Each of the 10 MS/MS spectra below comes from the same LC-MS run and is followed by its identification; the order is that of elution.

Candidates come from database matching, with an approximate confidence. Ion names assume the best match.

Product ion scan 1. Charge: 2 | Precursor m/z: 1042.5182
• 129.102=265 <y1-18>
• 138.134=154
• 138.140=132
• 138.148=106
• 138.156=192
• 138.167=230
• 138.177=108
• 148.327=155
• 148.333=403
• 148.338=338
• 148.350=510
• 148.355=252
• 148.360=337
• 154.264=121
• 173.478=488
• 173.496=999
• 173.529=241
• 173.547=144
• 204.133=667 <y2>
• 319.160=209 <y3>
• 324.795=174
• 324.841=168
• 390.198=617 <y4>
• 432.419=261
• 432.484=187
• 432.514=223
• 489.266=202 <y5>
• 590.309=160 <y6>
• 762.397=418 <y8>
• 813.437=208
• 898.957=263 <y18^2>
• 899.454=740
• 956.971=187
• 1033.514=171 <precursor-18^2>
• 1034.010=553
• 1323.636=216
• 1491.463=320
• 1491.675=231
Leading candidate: TADGDEGGKHQLITATVADGK 0.90
Modified residues: none; Chemical formula: C86H142N26O34; Measured neutral mass: 2083.022 Da

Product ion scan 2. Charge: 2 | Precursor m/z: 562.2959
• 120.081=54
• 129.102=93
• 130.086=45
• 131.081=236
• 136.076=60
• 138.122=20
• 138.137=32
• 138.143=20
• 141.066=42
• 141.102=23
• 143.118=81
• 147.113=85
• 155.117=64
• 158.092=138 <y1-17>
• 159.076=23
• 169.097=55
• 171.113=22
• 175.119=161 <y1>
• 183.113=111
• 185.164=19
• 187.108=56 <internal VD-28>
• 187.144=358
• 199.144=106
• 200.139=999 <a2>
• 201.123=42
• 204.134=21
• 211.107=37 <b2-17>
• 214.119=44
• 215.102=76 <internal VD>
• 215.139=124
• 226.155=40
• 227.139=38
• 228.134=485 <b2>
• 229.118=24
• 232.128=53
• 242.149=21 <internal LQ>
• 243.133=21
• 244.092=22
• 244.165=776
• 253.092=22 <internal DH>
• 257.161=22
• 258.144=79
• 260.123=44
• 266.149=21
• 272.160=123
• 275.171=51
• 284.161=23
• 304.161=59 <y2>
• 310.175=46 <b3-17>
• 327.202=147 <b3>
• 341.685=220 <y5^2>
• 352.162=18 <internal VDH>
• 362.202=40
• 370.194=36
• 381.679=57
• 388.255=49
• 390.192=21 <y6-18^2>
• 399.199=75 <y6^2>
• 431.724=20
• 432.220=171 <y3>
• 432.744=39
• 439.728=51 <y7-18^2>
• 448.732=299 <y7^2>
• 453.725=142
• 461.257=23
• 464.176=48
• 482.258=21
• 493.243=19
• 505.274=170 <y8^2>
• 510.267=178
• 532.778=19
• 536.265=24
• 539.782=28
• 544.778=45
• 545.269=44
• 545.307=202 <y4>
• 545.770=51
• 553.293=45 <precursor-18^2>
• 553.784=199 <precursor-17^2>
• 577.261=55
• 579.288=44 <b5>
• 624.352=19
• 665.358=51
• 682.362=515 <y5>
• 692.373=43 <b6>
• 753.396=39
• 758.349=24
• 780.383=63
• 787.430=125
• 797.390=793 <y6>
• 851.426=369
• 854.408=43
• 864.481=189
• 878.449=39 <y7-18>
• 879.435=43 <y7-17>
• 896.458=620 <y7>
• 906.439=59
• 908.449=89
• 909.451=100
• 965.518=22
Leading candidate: NLVDHLQER 0.99
Modified residues: none; Chemical formula: C47H78N16O16; Measured neutral mass: 1122.577 Da

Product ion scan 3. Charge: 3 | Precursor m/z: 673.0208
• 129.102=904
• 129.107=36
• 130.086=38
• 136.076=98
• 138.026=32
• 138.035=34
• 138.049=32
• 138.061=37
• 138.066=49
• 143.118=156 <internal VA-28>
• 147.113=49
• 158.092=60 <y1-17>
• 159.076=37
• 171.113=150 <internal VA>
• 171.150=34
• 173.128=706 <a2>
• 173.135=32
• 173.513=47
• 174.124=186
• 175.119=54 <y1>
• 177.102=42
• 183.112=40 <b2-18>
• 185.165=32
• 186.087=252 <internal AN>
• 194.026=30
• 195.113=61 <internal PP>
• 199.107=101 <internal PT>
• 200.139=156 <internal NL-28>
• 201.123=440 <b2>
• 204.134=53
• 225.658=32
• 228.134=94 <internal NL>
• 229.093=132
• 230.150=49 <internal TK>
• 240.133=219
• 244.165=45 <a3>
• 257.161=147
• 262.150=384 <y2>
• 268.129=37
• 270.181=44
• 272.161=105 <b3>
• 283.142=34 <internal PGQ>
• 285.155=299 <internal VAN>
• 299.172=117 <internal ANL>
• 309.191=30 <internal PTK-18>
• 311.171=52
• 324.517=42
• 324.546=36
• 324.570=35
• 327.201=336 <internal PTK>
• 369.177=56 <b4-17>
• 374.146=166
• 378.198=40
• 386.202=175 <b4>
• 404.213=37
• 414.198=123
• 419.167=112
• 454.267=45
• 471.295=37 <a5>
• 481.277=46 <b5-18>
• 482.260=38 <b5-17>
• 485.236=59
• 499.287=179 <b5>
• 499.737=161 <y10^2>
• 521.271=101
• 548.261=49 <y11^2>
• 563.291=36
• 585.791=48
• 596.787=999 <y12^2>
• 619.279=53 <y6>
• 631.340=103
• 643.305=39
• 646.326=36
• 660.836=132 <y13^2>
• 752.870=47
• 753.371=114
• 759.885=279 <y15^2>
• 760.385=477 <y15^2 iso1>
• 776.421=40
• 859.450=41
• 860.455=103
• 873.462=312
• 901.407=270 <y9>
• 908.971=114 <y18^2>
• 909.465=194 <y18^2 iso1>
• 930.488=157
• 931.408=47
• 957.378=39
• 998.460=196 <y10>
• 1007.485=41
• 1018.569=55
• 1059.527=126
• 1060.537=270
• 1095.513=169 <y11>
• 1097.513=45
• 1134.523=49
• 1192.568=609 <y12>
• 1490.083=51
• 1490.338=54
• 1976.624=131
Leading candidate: TVANLPTKPPPPGQAGNDSR 0.99
Modified residues: none; Chemical formula: C86H141N27O29; Species: Triticum aestivum; Measured neutral mass: 2016.041 Da

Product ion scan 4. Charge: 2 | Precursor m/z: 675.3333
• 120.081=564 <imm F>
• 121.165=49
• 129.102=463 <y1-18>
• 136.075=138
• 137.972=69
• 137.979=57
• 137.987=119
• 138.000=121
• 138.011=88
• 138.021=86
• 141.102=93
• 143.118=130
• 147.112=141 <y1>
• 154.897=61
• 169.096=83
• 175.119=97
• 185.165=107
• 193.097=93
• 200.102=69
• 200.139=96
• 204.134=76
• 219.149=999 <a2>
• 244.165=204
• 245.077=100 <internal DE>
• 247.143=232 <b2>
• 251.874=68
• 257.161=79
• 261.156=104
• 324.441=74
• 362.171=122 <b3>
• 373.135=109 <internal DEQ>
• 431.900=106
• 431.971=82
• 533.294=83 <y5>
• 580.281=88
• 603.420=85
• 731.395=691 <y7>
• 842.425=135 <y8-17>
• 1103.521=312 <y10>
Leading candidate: FVDEQPTTGLDK 0.90
Modified residues: none; Chemical formula: C59H92N14O22; Measured neutral mass: 1348.652 Da

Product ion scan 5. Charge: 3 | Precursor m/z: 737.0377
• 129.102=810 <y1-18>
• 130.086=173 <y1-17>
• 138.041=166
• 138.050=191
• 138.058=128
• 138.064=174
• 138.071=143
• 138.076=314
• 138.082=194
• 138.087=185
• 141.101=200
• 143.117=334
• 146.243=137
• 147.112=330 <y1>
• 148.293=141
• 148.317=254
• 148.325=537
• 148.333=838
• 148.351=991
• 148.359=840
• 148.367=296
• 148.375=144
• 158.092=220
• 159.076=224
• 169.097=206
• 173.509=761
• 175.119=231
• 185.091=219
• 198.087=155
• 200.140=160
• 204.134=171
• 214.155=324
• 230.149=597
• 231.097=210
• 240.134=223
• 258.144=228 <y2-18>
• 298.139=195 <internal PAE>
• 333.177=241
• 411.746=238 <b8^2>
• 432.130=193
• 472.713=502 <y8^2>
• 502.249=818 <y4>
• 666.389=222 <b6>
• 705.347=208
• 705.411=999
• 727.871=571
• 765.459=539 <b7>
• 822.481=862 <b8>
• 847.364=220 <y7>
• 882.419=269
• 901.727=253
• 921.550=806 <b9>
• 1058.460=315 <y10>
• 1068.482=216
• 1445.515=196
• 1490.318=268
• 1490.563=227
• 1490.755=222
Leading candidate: VLRPAEVGVTEGGPSEEPEEK 0.90
Modified residues: none; Chemical formula: C94H153N25O36; Measured neutral mass: 2208.091 Da

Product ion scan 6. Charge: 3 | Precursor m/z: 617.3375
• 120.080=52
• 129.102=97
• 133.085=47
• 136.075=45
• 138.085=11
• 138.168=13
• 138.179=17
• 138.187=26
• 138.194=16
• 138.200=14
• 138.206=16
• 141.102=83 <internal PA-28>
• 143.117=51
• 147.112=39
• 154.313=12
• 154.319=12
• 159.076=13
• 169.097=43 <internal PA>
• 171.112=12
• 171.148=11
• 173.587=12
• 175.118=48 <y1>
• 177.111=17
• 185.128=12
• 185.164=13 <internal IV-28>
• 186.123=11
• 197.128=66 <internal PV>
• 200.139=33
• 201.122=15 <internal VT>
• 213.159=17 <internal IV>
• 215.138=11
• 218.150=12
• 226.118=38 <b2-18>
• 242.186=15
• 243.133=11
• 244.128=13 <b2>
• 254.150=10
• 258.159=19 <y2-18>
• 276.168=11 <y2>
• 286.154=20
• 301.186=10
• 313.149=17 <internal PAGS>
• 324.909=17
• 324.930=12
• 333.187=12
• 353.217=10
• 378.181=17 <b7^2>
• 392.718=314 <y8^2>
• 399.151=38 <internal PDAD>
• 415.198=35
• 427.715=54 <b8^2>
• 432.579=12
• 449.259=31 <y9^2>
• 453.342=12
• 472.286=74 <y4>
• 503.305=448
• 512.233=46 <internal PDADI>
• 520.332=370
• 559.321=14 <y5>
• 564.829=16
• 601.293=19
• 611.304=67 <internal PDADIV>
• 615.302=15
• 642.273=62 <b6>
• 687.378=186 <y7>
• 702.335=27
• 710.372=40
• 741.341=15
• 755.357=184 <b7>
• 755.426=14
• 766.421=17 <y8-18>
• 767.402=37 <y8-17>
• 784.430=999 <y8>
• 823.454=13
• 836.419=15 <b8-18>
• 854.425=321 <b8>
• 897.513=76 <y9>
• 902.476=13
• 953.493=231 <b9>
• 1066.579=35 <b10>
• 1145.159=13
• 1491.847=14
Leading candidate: DKPDADIVVLPAGSPVTR 0.99
Modified residues: none; Chemical formula: C81H136N22O27; Measured neutral mass: 1848.991 Da

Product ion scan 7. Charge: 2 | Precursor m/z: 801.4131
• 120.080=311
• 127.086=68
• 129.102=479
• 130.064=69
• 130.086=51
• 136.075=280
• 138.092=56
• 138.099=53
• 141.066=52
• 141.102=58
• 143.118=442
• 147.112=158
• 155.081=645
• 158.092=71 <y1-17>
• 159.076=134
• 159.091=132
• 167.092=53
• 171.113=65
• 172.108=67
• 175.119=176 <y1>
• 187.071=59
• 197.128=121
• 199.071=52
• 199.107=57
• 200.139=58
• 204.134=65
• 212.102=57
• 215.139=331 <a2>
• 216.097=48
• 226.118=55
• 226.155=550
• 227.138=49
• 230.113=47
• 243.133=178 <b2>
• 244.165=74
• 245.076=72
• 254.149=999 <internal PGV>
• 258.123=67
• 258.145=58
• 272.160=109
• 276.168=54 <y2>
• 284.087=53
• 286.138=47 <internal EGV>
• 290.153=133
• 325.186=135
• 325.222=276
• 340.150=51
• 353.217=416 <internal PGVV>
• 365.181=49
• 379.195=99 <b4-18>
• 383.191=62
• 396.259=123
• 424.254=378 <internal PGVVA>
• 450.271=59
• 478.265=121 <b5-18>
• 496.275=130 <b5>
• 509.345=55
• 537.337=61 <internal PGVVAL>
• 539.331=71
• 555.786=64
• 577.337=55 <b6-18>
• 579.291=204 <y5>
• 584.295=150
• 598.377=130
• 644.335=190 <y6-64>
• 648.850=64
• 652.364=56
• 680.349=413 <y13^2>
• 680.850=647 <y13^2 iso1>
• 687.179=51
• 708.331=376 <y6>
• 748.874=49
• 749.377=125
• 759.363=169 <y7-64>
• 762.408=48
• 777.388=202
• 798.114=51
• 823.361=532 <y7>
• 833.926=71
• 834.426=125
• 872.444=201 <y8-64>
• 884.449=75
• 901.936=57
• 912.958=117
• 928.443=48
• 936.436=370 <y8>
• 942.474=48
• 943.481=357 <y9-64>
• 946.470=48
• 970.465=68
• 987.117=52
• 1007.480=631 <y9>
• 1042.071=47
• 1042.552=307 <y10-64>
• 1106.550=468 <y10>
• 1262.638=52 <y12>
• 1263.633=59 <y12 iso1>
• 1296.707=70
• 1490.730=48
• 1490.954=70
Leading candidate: ELPGVVALDEGVM[+15.9949]TR 0.99
Modified residues: oxidation on M13; Chemical formula: C68H116N18O24S; Measured neutral mass: 1600.812 Da

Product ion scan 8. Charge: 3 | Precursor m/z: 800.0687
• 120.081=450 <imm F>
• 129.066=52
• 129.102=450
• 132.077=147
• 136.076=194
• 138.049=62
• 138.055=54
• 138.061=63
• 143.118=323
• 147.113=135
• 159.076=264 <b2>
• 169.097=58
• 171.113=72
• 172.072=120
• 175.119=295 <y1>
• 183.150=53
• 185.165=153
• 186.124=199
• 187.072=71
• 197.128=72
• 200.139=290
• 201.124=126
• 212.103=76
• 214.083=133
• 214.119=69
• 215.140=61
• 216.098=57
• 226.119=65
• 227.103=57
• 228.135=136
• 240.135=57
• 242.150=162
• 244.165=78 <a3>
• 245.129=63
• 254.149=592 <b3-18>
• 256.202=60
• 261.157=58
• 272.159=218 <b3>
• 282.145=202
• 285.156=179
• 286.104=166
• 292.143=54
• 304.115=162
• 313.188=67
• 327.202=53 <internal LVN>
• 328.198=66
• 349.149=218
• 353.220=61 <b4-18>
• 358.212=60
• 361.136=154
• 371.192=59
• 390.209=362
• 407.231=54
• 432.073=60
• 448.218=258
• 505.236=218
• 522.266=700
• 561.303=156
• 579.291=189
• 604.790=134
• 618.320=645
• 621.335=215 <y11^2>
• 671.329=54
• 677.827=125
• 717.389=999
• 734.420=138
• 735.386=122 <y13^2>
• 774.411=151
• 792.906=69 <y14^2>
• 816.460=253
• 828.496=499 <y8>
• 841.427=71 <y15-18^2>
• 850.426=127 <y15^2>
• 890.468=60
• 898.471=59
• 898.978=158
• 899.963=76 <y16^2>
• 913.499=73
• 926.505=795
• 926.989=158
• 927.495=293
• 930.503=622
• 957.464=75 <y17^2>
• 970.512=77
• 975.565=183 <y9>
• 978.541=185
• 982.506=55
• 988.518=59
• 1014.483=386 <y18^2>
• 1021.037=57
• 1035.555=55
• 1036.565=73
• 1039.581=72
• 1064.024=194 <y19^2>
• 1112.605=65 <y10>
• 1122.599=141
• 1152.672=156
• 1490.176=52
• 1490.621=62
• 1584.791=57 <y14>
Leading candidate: ASLVNDVDDVEEHFPGTLTAIR 0.99
Modified residues: none; Chemical formula: C104H164N28O37; Measured neutral mass: 2397.184 Da

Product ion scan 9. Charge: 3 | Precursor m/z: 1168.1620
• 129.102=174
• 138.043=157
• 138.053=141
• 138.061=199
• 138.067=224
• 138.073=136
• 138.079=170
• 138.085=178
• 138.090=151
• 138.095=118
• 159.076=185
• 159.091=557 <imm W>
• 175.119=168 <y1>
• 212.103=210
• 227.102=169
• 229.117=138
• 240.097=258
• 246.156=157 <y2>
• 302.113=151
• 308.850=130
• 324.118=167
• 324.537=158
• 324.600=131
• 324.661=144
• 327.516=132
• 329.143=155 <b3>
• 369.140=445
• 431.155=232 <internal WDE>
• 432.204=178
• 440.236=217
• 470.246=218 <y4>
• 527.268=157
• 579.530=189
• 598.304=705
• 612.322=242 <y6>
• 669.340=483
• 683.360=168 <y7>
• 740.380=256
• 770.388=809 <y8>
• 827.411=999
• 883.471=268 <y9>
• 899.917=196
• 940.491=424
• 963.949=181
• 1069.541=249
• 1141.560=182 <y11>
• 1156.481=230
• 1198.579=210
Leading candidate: QAEETC[+57.0215]AGDPEGGEC[+57.0215]VAAWDEVEELSAAASHAR 0.90
Modified residues: carbamidomethylation on C6 and carbamidomethylation on C15; Chemical formula: C142H216N42O58S2; Measured neutral mass: 3501.464 Da

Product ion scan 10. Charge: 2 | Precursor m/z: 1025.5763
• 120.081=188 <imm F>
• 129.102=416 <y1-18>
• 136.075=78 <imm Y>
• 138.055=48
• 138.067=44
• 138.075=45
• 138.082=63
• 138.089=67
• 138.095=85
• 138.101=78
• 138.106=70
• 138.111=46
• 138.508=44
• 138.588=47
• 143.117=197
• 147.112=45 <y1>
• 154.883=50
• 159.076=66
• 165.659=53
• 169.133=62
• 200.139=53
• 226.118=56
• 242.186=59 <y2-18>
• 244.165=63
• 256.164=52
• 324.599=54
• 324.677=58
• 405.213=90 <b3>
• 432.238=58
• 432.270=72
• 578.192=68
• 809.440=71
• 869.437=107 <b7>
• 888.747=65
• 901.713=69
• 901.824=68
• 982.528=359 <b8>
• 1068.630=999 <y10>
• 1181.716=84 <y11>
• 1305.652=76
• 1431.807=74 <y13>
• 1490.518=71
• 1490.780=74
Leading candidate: KFETLSYLPPLSTEALLK 0.90
Modified residues: none; Chemical formula: C97H156N20O28; Measured neutral mass: 2049.138 Da

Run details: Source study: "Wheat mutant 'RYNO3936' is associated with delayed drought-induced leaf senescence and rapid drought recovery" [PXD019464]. The sample comes from Triticum aestivum. The sample: material: leaf. Proteolytic enzyme: trypsin. These spectra were measured on Orbitrap Fusion.